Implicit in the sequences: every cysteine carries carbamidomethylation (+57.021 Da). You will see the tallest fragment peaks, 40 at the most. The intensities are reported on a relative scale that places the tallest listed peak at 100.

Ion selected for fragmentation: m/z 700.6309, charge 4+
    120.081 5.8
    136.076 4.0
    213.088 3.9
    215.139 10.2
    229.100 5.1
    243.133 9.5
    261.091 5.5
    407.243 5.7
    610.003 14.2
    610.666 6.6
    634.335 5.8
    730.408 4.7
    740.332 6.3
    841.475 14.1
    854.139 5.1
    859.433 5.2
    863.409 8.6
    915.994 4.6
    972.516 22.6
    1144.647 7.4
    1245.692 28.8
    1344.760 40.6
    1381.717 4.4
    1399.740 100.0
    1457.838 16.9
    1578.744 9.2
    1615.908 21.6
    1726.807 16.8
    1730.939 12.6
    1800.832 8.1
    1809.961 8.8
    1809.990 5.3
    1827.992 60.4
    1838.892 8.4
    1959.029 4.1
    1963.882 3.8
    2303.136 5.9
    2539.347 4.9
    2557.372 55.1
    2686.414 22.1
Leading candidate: IELDRTIMPDGTIVTTVTTVQSRPR
Probability: 90%
Molecular formula: C119H207N35O40S; Theoretical neutral mass: 2798.4960 Da; Precursor error: -0.5 ppm; Cleavages seen: 10 of 24; Source protein: Phospholipid transfer protein C2CD2L (C2CD2L, O14523); Species: Homo sapiens; Observed mass: 2798.494 Da; Order not fixed by the main ion series: L3-I7, G11-T12, T16-R25
Peaks accounted for:
213.09 int PD
215.14 a2
229.10 int MP
243.13 b2
610.00 y17 3+
841.48 b7
972.52 b8
1144.65 y10
1245.69 y11
1344.76 y12
1457.84 y13
1615.91 y15
1730.94 y16
1809.99 y17-H2O
1827.99 y17
1959.03 y18
2539.35 y23-H2O
2557.37 y23
2686.41 y24

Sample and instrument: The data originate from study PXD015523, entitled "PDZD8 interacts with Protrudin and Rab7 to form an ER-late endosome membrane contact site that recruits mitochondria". This one is from Homo sapiens. Recorded for this sample: strain: HCT116; material: cells; treatment: DSP crosslinking; extract: immunoprecipitation, on-bead tryptic digest. The proteins had been digested by trypsin. Which instrument? Q Exactive Plus. The peak lists were processed by MaxQuant, which moves fragments of known charge to their 1+ m/z.